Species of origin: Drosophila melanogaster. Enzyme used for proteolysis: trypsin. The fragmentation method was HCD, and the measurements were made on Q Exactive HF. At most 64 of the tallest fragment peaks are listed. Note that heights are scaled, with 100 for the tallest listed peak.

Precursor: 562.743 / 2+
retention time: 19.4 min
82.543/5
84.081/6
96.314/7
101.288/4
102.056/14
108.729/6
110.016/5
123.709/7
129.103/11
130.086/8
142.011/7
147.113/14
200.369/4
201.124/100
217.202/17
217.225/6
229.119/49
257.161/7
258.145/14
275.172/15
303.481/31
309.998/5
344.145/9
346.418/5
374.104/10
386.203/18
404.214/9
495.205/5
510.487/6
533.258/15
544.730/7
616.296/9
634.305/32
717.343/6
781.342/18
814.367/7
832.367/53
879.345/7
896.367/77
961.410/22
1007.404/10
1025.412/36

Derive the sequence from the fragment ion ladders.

Precursor m/z 562.743 at 2+ works out to 1123.471 Da neutral mass.

Here is the y series, read from the C-terminus and starting from water plus a proton (19.018):
y1 147.113: +128.095 = K
y2 275.172: +128.059 = Q
y3 404.214: +129.042 = E
y4 533.258: +129.044 = E
y5 634.305: +101.047 = T
y6 781.342: +147.037 = M(+15.99)
y7 896.367: +115.025 = D
y8 1025.412: +129.045 = E
From the last y ion to the whole peptide (MH+): 99.07 = V

b ladder, read from the N-terminal end, beginning with a proton (1.007):
b2 229.119: +228.112 = a mass that would fit D + L/I, or E + V, or M + P
b3 344.145: +115.026 = D

Assigned peptide VEDM[+15.9949]TEEQK, theoretical mass 1123.470 Da.

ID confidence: 99%
Annotation: imm. K-NH3 = 84.081, imm. E = 102.056, y1-H2O = 129.103, y1-NH3 = 130.086, y1 = 147.113, a2 = 201.124, b2 = 229.119, y2-H2O = 257.161, y2-NH3 = 258.145, y2 = 275.172, b3 = 344.145, y3-H2O = 386.203, y3 = 404.214, y4 = 533.258, y5-H2O = 616.296, y5 = 634.305, y6-CH4SO = 717.343, y6 = 781.342, y7-CH4SO = 832.367, y7-NH3 = 879.345, y7 = 896.367, y8-CH4SO = 961.410, y8-H2O = 1007.404, y8 = 1025.412